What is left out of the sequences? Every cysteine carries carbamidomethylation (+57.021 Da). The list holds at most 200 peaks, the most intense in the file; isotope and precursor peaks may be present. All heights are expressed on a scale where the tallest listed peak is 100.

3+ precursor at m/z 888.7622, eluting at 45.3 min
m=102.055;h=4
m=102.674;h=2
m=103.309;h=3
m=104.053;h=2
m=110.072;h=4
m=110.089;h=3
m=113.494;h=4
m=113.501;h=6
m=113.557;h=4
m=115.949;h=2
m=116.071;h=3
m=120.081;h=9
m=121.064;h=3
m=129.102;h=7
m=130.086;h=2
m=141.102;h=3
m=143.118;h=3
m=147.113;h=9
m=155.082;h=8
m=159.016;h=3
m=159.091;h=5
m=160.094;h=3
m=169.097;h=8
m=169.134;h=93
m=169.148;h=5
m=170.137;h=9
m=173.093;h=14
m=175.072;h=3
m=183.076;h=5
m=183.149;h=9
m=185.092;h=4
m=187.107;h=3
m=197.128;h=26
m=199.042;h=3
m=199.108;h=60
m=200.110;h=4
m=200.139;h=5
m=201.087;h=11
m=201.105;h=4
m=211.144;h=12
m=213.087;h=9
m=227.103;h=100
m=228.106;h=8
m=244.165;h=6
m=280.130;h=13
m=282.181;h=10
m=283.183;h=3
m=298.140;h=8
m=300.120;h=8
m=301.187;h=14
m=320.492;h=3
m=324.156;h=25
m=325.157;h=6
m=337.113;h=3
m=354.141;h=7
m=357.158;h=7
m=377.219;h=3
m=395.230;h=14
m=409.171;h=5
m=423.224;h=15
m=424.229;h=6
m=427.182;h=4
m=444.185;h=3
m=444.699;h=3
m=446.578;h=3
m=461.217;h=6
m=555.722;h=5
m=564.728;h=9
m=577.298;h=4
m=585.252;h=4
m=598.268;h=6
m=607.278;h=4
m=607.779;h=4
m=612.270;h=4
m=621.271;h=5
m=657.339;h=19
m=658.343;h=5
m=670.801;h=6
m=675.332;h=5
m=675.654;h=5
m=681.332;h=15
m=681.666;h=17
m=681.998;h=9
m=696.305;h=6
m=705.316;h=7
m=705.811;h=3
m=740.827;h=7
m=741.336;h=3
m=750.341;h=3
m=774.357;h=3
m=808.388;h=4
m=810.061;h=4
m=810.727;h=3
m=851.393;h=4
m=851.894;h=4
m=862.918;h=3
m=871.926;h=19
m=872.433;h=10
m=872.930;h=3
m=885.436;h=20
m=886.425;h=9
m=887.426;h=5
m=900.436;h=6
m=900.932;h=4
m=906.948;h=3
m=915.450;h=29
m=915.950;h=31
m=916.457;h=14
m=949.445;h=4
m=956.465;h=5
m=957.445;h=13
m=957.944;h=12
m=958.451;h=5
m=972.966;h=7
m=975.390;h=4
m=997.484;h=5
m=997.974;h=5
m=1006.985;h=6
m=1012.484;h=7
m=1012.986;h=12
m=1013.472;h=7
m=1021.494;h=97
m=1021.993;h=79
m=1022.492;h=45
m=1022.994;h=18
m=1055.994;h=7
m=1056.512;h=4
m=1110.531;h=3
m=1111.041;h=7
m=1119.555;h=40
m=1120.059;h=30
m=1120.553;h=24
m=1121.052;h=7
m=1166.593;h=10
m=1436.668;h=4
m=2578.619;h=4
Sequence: no reliable match

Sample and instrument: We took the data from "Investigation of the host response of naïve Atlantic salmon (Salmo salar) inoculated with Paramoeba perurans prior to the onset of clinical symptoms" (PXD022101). The sample material stems from Salmo salar. Naive Atlantic salmon were challenged with the amoeba Paramoeba perurans, the cause of amoebic gill disease, and gill and serum were sampled from unchallenged controls and at 2, 3, 4, 7, 9, 11 and 14 days post-inoculation (four fish per timepoint). Label-free proteomics compared each timepoint with naive controls to characterise the early host immune response. This deposit holds serum runs only. Proteins were proteolysed with trypsin. Instrument: Q Exactive (fragmentation by HCD).